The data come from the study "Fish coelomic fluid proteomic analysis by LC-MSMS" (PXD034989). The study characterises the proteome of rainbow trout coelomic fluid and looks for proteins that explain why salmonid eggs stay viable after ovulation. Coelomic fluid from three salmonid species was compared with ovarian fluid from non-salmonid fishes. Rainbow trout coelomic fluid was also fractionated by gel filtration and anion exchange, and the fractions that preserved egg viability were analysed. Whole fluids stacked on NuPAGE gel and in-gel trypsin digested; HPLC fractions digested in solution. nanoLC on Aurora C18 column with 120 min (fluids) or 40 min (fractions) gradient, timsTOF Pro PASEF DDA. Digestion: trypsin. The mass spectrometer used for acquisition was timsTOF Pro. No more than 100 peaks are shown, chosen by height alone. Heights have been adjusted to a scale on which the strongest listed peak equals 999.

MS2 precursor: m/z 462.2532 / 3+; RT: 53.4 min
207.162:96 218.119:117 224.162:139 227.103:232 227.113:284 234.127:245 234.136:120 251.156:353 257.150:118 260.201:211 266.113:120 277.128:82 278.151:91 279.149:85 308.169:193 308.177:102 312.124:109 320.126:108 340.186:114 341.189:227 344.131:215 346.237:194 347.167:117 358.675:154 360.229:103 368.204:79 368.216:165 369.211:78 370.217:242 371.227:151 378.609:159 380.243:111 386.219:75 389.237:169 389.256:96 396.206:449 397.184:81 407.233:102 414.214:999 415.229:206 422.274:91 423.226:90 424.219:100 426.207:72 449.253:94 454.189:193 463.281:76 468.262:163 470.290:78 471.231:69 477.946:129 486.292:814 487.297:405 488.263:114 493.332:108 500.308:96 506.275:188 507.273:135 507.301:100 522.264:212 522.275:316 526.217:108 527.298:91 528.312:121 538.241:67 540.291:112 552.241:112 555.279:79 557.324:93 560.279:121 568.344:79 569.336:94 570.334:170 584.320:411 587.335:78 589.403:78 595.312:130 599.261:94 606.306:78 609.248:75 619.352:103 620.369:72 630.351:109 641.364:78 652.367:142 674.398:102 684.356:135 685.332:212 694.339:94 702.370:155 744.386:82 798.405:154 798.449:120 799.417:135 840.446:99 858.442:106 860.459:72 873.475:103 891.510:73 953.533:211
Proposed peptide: YIHIGVDTPELK
Match probability: 99%
Also possible: none
Monoisotopic mass: 1383.7398 Da; Error: -1.5 ppm; Explained intensity: 35%; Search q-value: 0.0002
Annotation: 260.201 y2; 308.169 int HIG; 340.186 int PEL; 371.227 y3-H2O; 386.219 a3; 389.237 y3; 396.206 b3-H2O; 414.214 b3; 486.292 y4; 487.297 y4+i; 527.298 b4; 569.336 y5-H2O; 584.320 b5; 587.335 y5; 684.356 y6-H2O; 685.332 y6-NH3; 702.370 y6; 798.405 b7; 840.446 y8-H2O; 858.442 y8; 953.533 y9-H2O